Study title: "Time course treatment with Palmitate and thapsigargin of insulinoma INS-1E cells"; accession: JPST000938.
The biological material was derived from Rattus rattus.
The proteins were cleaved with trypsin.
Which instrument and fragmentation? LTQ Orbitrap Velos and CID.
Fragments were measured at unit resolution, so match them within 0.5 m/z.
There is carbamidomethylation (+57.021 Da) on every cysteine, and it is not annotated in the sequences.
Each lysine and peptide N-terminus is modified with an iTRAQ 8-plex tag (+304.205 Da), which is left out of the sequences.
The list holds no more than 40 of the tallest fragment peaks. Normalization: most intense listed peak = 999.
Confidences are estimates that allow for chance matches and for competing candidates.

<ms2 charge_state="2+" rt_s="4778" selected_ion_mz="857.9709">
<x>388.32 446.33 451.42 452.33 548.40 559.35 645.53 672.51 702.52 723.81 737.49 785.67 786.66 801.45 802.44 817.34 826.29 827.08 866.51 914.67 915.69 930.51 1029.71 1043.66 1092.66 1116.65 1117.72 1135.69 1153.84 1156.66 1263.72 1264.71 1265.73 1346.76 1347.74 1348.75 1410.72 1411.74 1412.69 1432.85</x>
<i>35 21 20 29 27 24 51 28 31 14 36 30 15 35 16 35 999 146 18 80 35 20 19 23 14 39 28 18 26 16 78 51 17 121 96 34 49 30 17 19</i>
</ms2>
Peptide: M[Oxidation]FSDEILLSLAR
Conf.: very likely
Matched intensity: 23% | Cleavages seen: 7 of 11 | Protein match: Protein O-glucosyltransferase 3 (Poglut3, Q566E5)
Fragment ions: y8 914.67, y11 1263.72, y11 13C 1264.71, y10 1116.65, y8 13C 915.69, b4 801.45, y7 785.67, b1 452.33, y6 672.51, y10 13C 1117.72, y5 559.35, b6 1043.66, y4 446.33, b5 930.51, b7 1156.66, b4 13C 802.44, y7 13C 786.66